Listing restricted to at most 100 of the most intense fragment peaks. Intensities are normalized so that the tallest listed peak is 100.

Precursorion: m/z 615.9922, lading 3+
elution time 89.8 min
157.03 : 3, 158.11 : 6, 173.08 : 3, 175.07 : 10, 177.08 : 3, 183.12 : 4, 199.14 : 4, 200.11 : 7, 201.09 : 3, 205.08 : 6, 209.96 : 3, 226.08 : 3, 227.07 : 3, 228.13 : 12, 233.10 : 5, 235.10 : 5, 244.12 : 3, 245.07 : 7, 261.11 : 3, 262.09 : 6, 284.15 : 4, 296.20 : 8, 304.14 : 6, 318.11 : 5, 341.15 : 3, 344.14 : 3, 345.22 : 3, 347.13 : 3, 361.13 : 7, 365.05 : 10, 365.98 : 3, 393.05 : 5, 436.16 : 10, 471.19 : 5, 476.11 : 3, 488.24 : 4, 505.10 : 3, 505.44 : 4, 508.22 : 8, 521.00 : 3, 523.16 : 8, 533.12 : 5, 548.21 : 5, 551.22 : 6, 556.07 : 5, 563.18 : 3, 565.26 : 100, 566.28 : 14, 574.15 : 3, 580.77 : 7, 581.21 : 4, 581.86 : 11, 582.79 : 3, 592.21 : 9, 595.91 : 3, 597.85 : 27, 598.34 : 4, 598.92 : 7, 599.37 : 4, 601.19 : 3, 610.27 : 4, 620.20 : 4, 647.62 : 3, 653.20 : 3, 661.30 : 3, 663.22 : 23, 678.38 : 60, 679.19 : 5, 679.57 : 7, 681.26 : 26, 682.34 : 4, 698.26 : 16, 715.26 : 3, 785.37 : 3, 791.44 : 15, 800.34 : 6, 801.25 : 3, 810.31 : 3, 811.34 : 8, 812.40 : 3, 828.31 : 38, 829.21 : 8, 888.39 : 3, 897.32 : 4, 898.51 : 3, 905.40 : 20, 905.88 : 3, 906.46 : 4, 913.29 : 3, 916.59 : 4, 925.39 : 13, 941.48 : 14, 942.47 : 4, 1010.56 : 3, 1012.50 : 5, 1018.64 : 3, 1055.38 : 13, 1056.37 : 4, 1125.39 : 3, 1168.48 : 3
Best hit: [Carbamyl]-SPHASSAFLNLIGFVSR [probable]
Mods: carbamylation on the N-terminus | Formula: C83H128N24O24 | Mass error: +0.8 ppm | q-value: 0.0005 | Neutral mass: 1844.955 Da | Residues whose order the peaks leave open: S1-P2, S6-A7, V15-S16
Fragment matches: {"157.03": "y1-18", "175.07": "y1", "228.13": "b2", "244.12": "y2-18", "245.07": "y2-17", "344.14": "y3-17", "347.13": "b3-18", "361.13": "y3", "365.05": "b3", "365.98": "b3 isotope", "436.16": "b4", "471.19": "b9^2", "508.22": "y4", "523.16": "b5", "548.21": "y5-17", "565.26": "y5", "566.28": "y5 isotope", "592.21": "b6-18", "663.22": "b7-18", "678.38": "y6", "679.19": "y6 isotope", "681.26": "b7", "682.34": "b7 isotope", "791.44": "y7", "828.31": "b8", "829.21": "b8 isotope", "905.40": "y8", "941.48": "b9", "942.47": "b9 isotope", "1018.64": "y9", "1055.38": "b10", "1056.37": "b10 isotope", "1168.48": "b11"}

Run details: Digestion of the proteins employed trypsin. MS2 fragmentation method: HCD. Fragment m/z values are accurate only to about 0.5.